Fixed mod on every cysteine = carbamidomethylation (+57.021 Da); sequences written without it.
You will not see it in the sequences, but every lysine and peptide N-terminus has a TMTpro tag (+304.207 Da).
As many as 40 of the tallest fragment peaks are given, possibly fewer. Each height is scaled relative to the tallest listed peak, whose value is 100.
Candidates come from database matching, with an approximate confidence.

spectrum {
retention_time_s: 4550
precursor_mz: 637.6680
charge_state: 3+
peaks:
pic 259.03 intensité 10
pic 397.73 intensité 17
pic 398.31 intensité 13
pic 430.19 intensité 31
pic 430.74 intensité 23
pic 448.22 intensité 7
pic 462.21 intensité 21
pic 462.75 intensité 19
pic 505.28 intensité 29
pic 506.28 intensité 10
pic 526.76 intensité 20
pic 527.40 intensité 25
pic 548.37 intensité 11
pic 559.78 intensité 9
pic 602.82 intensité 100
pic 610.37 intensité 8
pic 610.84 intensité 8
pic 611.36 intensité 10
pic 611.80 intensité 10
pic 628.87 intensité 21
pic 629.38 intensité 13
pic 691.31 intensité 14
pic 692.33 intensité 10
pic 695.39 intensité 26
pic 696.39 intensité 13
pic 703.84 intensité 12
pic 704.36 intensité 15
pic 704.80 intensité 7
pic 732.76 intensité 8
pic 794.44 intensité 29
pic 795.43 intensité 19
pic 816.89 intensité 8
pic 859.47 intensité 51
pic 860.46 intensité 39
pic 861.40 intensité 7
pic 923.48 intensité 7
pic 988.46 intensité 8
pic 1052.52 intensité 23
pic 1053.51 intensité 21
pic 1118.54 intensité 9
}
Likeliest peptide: YGGLVEEPAWGSVSR [firm, 99%]
Modified residues: only the fixed ones; Chemical formula: C80[13C]7H132N20[15N]2O26; Calculated monoisotopic mass: 1909.9859 Da; Precursor error: -1.9 ppm; Matched intensity: 48%; Protein match: alpha-L-fucosidase (KY5_6569, A0A291QJ84); Position in protein: 375-389; Taxon: Streptomyces formicae; Precursor neutral mass: 1909.982 Da; Stretches of unproven order: Y1-L4, P8-A9, S12-R15
Labelled peaks: b5²⁺ 397.73, y8²⁺ 430.19, y4 448.22, b6²⁺ 462.21, y5 505.28, y5 isotope 506.28, b7²⁺ 526.76, b9²⁺ 610.84, y6 691.31, b4 695.39, b4 isotope 696.39, b10²⁺ 704.36, b11²⁺ 732.76, b5 794.44, b5 isotope 795.43, y8 859.47, b6 923.48, y9 988.46, b7 1052.52

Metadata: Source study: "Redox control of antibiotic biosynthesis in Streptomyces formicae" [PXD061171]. Sample origin: Streptomyces formicae. Experimental condition: material: whole-cell biomass; medium: SFM agar; time: 5 days growth. Digestion protease: trypsin. MS2 spectra: CID, acquired on Orbitrap Eclipse. Fragment m/z values are accurate only to about 0.5.